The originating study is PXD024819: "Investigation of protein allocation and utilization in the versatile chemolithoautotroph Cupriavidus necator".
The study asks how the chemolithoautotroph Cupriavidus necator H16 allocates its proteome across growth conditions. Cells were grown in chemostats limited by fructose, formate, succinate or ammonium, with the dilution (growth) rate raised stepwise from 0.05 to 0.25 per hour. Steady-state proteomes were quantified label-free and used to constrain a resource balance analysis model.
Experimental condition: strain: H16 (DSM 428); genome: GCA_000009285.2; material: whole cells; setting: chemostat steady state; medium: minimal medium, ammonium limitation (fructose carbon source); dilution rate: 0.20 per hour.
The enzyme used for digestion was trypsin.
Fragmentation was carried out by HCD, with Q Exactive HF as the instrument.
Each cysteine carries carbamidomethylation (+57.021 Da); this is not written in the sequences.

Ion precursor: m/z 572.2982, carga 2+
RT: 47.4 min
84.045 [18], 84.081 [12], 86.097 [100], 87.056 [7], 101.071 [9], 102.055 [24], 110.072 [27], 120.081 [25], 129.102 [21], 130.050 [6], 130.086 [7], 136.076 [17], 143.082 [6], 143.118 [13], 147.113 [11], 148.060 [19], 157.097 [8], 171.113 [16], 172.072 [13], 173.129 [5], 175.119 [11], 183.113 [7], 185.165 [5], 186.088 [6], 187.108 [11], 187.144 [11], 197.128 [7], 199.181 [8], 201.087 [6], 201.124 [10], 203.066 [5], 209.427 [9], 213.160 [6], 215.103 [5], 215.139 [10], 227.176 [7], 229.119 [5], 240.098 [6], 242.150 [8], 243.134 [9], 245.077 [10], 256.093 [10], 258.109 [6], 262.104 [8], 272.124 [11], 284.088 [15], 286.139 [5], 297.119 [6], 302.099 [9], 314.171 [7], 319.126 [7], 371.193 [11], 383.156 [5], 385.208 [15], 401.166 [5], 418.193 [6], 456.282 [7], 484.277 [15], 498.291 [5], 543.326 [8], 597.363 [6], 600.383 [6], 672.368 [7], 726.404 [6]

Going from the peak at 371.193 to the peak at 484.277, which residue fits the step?
It works out to 113.084, which fits leucine or isoleucine (L/I) (residue mass 113.084).

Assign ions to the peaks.
148.060 y1+; 262.104 y2+; 319.126 y3+; 418.193 y4+; 171.113 b2+; 242.150 b3+; 371.193 b4+; 484.277 b5+; 597.363 b6+; 726.404 b7+; 130.050 y1-H2O+; 245.077 y2-NH3+; 302.099 y3-NH3+; 401.166 y4-NH3+; 143.118 a2+; 456.282 a5+; 272.124 AAE internal; 286.139 EVG internal; 314.171 AEL internal; 385.208 AAEL internal; 84.045 imm E-H2O; 86.097 imm L/I; 87.056 imm N; 102.055 imm E

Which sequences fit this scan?
VAAELIEVGNE
Estimated confidence: very high, 99%

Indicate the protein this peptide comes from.
Uncharacterized protein (H16_A2512, Q0K8S1), residues 64 to 74.